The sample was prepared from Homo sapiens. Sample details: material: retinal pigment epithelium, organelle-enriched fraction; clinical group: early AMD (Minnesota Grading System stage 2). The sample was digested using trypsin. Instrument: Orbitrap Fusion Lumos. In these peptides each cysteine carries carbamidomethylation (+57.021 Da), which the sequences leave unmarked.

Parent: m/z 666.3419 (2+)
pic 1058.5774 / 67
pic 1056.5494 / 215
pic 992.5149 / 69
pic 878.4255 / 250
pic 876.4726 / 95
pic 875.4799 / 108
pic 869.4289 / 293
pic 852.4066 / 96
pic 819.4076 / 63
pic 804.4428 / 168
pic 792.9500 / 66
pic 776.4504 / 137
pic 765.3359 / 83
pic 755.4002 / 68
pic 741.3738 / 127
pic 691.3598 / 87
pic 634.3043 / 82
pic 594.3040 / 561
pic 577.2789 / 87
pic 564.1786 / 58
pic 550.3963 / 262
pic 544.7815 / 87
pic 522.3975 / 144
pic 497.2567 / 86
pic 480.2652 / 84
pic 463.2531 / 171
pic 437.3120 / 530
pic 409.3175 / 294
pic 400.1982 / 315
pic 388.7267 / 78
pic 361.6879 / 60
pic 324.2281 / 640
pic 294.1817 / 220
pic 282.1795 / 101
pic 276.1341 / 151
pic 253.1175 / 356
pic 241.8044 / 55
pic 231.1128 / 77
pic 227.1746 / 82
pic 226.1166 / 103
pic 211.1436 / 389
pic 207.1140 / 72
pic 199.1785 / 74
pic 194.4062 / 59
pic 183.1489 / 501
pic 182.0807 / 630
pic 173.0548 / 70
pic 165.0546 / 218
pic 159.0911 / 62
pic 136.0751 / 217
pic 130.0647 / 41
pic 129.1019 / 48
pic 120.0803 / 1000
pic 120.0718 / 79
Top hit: GAFPPVWNPIAY
Probability correct: 85%
PTMs: none
Intensity explained: 44%
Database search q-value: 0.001
From protein: Amine oxidase [flavin-containing] A (MAOA, P21397)
Position in protein: 110-121
Organism: Homo sapiens
Precursor neutral mass: 1330.669 Da
Fragment annotation:
immonium F	120.0803
immonium Y	136.0751
immonium W	159.0911
y1	182.0807
y2	253.1175
b3	276.1341
internal PIA	282.1795
internal PPV	294.1817
internal VWN	400.1982
y4	463.2531
internal PPVWN	594.3040
internal PPVWNP	691.3598
b8-17	852.4066
b8	869.4289
y9	1056.5494